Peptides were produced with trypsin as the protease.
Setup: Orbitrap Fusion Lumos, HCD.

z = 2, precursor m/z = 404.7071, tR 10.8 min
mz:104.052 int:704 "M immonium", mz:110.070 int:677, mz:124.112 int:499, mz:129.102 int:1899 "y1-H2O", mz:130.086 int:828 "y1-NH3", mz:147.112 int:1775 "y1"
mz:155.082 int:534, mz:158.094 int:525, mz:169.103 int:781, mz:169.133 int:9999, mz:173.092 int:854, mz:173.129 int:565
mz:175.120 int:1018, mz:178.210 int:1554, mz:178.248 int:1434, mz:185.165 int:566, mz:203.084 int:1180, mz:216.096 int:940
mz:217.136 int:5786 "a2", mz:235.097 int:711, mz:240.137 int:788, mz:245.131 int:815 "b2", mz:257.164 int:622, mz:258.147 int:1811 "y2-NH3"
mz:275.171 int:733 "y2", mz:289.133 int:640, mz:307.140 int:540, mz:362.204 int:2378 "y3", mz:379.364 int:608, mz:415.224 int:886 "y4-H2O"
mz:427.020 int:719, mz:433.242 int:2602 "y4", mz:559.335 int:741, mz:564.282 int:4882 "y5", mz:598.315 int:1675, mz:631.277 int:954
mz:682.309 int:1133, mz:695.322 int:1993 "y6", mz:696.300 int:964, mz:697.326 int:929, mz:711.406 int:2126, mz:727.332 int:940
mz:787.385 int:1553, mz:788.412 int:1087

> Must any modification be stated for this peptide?
No reportable modification.

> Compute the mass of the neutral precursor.
The value is 807.400 Da, the product of (m/z − 1.00728) and 2.

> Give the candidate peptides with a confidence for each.
1. LMMASQK | very strong, 99%

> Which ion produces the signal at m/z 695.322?
mz=695.322; ion=y6; description=the last 6 residues (MMASQK), charge 1+

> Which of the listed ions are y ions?
y1, y2, y3, y4, y5 and y6.

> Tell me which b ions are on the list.
b2.

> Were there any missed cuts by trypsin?
Missed sites: 0.